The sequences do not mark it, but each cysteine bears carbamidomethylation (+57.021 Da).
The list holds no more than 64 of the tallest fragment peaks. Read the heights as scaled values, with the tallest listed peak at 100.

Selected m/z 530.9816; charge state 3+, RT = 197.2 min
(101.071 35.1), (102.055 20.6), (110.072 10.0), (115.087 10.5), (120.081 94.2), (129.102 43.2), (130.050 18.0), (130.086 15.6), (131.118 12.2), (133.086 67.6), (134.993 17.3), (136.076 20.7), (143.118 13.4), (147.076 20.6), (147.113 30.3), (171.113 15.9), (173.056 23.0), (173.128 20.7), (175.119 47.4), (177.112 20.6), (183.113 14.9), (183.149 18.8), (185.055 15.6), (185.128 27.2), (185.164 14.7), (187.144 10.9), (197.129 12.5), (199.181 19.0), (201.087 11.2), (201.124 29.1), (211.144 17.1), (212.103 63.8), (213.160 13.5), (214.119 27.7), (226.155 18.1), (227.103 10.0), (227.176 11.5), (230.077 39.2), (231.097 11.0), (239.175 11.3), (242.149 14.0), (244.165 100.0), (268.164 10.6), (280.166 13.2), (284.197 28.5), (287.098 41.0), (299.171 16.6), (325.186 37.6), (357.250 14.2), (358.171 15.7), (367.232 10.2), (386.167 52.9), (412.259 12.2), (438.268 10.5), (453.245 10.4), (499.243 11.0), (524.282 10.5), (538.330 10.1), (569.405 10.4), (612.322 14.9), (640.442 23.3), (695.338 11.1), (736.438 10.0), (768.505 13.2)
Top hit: (carb)-Q(deam)GGVLPNIQAVLLPK 99%
Modified residues: carbamylation on the N-terminus and deamidation on Q1 | Intensity explained: 43% | Bonds covered: 9 of 14 | Precursor neutral mass: 1589.923 Da
Marked peaks:
244.165: y2
386.167: b4
129.102: y1-H2O
287.098: b3
230.077: b2
325.186: internal-LPN
101.071: immonium Q
147.113: y1
284.197: internal-AVL
214.119: internal-GGV
640.442: y6
173.056: b1
226.155: y2-H2O
299.171: internal-QAV
358.171: a4
130.086: y1-NH3
357.250: y3
524.282: internal-PNIQA
438.268: internal-LPNI
569.405: y5
453.245: internal-PNIQ
367.232: internal-GVLP
538.330: y10-NH3^2

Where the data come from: The specimen is from Homo sapiens. Sample details: material: breast tumour tissue (FFPE) spiked with super-SILAC mix. Fragmentation technique: HCD.